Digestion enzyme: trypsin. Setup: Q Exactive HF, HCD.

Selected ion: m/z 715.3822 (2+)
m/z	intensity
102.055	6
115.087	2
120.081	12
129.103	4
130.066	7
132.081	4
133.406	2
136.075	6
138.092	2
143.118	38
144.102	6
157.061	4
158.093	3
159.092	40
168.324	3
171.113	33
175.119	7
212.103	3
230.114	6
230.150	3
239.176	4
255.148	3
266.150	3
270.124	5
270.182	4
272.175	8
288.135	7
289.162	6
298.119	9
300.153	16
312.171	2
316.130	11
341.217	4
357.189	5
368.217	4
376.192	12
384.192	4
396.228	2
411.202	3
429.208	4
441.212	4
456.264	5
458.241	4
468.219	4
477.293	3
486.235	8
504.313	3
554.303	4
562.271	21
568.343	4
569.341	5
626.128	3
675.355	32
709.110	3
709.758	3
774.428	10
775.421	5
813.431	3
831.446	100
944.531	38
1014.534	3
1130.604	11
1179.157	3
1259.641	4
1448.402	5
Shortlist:
1. GLEWLGVIWRGGS [confident]
Modified residues: none; Monoisotopic mass: 1428.7514 Da; Mass error: -1.1 ppm; Intensity explained: 71%; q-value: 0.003; Neutral mass: 1428.750 Da; Order not shown by the fragments: G1-L2, R10-S13
Matched peaks: 376.192 is y4, 562.271 is y5, 675.355 is y6, 774.428 is y7, 831.446 is y8, 944.531 is y9, 1130.604 is y10, 1259.641 is y11, 171.113 is b2, 300.153 is b3, 486.235 is b4, 813.431 is y8-H2O, 468.219 is b4-H2O, 143.118 is a2, 458.241 is a4, 270.182 is internal-LGV, 288.135 is internal-EW-CO, 298.119 is internal-EW-H2O, 316.130 is internal-EW, 357.189 is internal-WLG, 411.202 is internal-LEW-H2O, 429.208 is internal-LEW, 102.055 is imm. E, 159.092 is imm. W